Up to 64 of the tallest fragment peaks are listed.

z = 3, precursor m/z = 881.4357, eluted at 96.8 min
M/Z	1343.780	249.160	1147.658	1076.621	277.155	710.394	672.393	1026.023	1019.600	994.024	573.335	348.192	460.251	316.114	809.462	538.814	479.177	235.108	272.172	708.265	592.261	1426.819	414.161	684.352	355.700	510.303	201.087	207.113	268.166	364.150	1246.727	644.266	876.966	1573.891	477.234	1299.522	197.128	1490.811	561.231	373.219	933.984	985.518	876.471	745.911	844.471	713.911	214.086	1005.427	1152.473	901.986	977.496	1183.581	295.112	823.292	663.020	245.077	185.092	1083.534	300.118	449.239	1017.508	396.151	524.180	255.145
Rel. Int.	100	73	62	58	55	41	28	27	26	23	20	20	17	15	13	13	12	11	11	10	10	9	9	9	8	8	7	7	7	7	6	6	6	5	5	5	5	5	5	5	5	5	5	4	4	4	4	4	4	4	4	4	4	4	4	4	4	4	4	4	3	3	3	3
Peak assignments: 1343.780 y13 | 249.160 a2 | 1147.658 y11 | 1076.621 y10 | 277.155 b2 | 710.394 y6 | 672.393 y13++ | 1026.023 y19++ | 1019.600 y9 | 994.024 y19-CH4SO++ | 573.335 y5 | 348.192 b3 | 460.251 y4 | 316.114 int AED | 809.462 y7 | 538.814 y10++ | 479.177 int YAED | 235.108 int YA | 272.172 y2 | 708.265 int PSN(deam)NFM(ox) | 592.261 b5 | 1426.819 y14-CH4SO | 414.161 int PSN(deam)N | 355.700 y6++ | 510.303 y9++ | 201.087 int AE | 207.113 int YA-CO | 268.166 int PVA | 364.150 int YAE | 1246.727 y12 | 876.966 y16++ M+1 | 1573.891 y15-CH4SO | 477.234 b4 | 1299.522 b11 | 197.128 int PV | 1490.811 y14 | 561.231 int PSN(deam)NF | 373.219 y3 | 933.984 y17++ | 876.471 y16++ | 745.911 y14++ | 844.471 y16-CH4SO++ | 713.911 y14-CH4SO++ | 901.986 y17-CH4SO++ | 977.496 y18++ | 1183.581 y22++ | 295.112 int FM(ox) | 245.077 int ED | 185.092 int PS | 1083.534 y20++ | 300.118 int DPS | 449.239 a4 | 1017.508 y19-NH3++ | 524.180 int N(deam)NFM(ox) | 255.145 y2-NH3
ID: IYAEDPSN(deam)NFM(ox)PVAGPLVHLSTPR
Probability: 65%
Runners-up: IYAEDPSNN(deam)FM(ox)PVAGPLVHLSTPR [30%]
Too few site-determining ions to place the modification firmly.
Protein: Methylcrotonoyl-CoA carboxylase subunit alpha, mitochondrial (MCCC1, Q96RQ3)
Taxon: Homo sapiens
Neutral mass: 2641.285 Da

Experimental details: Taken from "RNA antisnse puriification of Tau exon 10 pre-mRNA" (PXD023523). Sample species: Homo sapiens. Sample details: strain: SH-SY5Y; material: cells; genotype: stably expressing Tau minigene; treatment: GAPDH mRNA probe pull-down (control); extract: RNA antisense purification after UV crosslinking. The sample was digested using trypsin. Instrument used: Q Exactive HF. Fragmentation used: HCD.